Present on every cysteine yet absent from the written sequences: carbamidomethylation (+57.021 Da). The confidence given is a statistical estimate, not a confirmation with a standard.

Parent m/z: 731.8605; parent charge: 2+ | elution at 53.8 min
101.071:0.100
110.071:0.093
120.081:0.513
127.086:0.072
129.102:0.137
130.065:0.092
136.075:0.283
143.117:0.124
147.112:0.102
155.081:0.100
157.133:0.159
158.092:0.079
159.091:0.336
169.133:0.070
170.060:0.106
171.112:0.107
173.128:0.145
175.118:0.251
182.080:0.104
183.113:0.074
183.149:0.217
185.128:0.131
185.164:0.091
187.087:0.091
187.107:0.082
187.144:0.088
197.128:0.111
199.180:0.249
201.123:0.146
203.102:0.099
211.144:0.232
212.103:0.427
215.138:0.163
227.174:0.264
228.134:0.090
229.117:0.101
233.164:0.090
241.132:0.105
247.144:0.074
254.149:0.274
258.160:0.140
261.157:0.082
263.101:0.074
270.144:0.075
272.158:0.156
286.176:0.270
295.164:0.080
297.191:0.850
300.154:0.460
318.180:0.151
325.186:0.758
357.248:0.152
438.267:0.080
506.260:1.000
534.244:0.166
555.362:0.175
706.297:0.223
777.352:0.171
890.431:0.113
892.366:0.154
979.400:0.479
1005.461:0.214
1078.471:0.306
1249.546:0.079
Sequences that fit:
1. LTGIVSWGDACGAR 0.99
PTMs: only the fixed ones | Chemical formula: C62H99N19O20S | Error: +2.0 ppm | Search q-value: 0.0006 | Source protein: Prostasin (PRSS8, Q16651) | Position in protein: 252-265 | Cleavage: one end was not made by the enzyme
Peak labels: 158.092 = y1-NH3, 159.091 = immonium W, 175.118 = y1, 187.144 = a2, 197.128 = b2-H2O, 215.138 = b2, 254.149 = b3-H2O, 272.158 = b3, 534.244 = y5, 706.297 = y7, 892.366 = y8, 979.400 = y9, 1078.471 = y10

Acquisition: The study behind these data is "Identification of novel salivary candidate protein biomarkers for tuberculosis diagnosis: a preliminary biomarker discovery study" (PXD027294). The sample under study is from Homo sapiens. The protease used was trypsin. For these measurements the instrument was Q Exactive and fragmentation was done by HCD.